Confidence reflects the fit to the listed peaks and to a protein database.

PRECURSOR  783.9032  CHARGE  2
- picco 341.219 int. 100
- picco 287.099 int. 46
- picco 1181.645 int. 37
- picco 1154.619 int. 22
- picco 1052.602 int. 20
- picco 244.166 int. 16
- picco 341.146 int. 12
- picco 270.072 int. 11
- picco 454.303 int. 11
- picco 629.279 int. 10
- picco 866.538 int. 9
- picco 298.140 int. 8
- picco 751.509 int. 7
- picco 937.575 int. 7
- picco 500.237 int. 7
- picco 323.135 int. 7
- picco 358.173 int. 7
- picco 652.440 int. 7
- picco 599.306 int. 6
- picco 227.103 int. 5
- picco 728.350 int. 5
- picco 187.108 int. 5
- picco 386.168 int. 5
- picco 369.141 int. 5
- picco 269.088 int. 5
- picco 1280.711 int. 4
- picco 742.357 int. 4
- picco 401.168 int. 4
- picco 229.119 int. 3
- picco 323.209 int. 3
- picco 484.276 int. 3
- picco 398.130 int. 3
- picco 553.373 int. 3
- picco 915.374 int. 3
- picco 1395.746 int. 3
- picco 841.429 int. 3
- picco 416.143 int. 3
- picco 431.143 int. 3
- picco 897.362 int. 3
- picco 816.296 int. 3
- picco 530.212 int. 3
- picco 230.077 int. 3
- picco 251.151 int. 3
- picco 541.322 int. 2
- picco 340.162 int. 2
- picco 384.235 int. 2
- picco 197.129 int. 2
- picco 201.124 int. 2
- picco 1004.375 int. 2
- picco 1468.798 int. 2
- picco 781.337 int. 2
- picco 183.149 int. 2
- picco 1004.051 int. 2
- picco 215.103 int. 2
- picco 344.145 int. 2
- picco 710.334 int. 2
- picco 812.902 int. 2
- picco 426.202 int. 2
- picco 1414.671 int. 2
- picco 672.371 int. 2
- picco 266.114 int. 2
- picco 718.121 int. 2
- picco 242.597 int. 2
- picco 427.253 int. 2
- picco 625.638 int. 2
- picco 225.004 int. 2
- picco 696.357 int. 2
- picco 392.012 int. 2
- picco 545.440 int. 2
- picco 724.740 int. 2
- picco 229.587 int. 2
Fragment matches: y2 244.166 | y3 341.219 | y4 454.303 | y5 553.373 | y6 652.440 | y7 751.509 | y8 866.538 | y9 937.575 | y10 1052.602 | y11 1181.645 | y12 1280.711 | y13 1395.746 | b3 287.099 | b4 386.168 | b8 816.296 | b9 915.374 | y3-H2O 323.209 | b3-H2O 269.088 | b3-NH3 270.072 | b4-NH3 369.141 | b9-H2O 897.362 | a4 358.173 | internal-DV-CO 187.108 | internal-VE-CO 201.124 | internal-DV 215.103 | internal-VE 229.119 | internal-ND 230.077 | internal-DVE 344.145 | internal-DADV 401.168 | internal-EDAD 431.143
Call: GNDVEDADVVVLPPK, near certain, 99%
Mods: none
Calculated monoisotopic mass: 1565.7937 Da
Cleavage: one end was not made by the enzyme
Order not fixed by the main ion series: G1-N2, P14-K15

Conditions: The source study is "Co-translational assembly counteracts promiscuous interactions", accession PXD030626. Sampled organism(s): Saccharomyces cerevisiae. Conditions of this sample: material: affinity pull-down eluate. Protein cleavage by trypsin. Acquisition was done on Orbitrap Fusion Lumos. Where isotope peaks gave a fragment's charge, it was converted to its singly charged m/z.